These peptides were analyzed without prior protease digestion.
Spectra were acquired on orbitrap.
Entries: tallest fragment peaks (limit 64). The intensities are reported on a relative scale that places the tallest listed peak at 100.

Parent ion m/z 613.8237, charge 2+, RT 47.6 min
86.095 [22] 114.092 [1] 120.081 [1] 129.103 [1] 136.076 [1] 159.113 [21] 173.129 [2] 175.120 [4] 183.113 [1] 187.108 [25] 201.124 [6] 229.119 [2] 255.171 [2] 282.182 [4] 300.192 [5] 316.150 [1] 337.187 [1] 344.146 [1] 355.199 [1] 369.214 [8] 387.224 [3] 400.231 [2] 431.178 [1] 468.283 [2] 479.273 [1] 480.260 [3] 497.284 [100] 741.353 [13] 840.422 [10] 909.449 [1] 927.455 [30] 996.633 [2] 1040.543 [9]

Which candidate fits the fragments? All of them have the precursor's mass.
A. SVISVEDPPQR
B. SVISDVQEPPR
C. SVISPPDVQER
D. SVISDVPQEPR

Selected: A, SVISVEDPPQR. How many b and y ions match? 10 for A, 7 for B, 7 for C and 7 for D.

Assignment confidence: 99%
Ion assignments: [(175.120, "y1"), (400.231, "y3"), (497.284, "y4"), (741.353, "y6"), (840.422, "y7"), (927.455, "y8"), (1040.543, "y9"), (187.108, "b2"), (300.192, "b3"), (387.224, "b4"), (479.273, "y4-H2O"), (480.260, "y4-NH3"), (909.449, "y8-H2O"), (282.182, "b3-H2O"), (369.214, "b4-H2O"), (468.283, "b5-H2O"), (159.113, "a2"), (173.129, "internal IS-CO"), (183.113, "internal IS-H2O"), (201.124, "internal IS"), (229.119, "internal VE"), (316.150, "internal SVE"), (344.146, "internal VED"), (431.178, "internal SVED"), (86.095, "imm(L/I)")]